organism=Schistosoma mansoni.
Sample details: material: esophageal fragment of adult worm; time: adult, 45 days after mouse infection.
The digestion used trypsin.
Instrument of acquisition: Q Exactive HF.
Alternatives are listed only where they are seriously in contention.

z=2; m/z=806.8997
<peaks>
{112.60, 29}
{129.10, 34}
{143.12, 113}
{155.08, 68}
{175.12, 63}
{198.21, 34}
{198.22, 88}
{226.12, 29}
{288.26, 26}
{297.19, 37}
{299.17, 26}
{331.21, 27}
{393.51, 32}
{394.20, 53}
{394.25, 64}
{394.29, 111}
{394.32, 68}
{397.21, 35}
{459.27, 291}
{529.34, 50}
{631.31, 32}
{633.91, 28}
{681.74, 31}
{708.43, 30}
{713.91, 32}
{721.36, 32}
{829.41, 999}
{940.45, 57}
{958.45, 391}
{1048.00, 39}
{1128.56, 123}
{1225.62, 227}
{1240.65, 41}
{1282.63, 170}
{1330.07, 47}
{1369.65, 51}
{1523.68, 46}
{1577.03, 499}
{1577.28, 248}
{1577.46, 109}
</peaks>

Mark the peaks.
  175.12 y1
  331.21 y3
  459.27 y4
  631.31 y6
  829.41 y8
  958.45 y9
  1128.56 y11
  1225.62 y12
  1282.63 y13
  940.45 y9-H2O
  155.08 b2-H2O
  226.12 b3-H2O
  397.21 PGIE internal

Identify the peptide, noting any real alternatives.
ATASGPGIEPTGN(deam)QVGR
Confidence: 0.98
Alternative assignments: none in contention

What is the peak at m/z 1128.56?
Identity of m/z 1128.56: y11 - the last 11 residues (GIEPTGNQVGR), charge 1+.

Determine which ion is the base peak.
The signal at m/z 829.41 corresponds to y8, namely the last 8 residues (PTGNQVGR), charge 1+.